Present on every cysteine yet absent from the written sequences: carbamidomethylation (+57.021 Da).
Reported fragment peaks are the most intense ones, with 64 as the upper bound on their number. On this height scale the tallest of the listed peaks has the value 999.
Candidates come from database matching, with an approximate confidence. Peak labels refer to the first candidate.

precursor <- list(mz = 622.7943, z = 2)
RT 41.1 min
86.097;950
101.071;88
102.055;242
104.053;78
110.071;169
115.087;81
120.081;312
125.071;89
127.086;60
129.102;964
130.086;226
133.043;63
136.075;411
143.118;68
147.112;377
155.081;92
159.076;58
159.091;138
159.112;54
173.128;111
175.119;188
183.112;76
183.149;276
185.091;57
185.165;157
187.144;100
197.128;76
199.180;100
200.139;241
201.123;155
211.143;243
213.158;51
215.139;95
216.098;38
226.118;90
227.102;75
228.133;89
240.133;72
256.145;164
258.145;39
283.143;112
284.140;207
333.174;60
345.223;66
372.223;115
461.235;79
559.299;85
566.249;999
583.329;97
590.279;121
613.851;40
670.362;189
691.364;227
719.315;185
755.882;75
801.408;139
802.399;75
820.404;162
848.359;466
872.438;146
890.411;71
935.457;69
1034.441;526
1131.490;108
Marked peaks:
147.112	y1 +K
333.174	y3 +GE
461.235	y4 +Q
590.279	y5 +E
719.315	y6 +E
848.359	y7 +E
1034.441	y8 +W
1131.490	y9 +P
566.249	y9++
211.143	b2 +LP
129.102	y1-H2O
130.086	y1-NH3
258.145	y2-H2O
183.149	a2
256.145	internal PW-CO
284.140	internal PW
86.097	imm(L/I)
101.071	imm(Q)
102.055	imm(E)
159.091	imm(W)
Sequences that fit:
#1 LPWEEEQGEK, probability 0.99
Modifications: none
Elemental formula: C55H81N13O20
Calculated monoisotopic mass: 1243.5721 Da
Error: +1.6 ppm
Explained intensity: 56%
Backbone bonds with an ion: 8 of 9
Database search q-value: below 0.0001
Organism: Nasonia vitripennis
Observed mass: 1243.574 Da
Order taken from the database: G8-E9

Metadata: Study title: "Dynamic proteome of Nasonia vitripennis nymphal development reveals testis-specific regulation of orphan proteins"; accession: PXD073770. Organism of origin: Nasonia vitripennis. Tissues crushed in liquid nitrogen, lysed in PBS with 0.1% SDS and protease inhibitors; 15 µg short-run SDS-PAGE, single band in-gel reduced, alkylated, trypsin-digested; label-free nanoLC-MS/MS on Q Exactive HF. Protein digestion was performed with trypsin. Mass spectrometer: Q Exactive HF.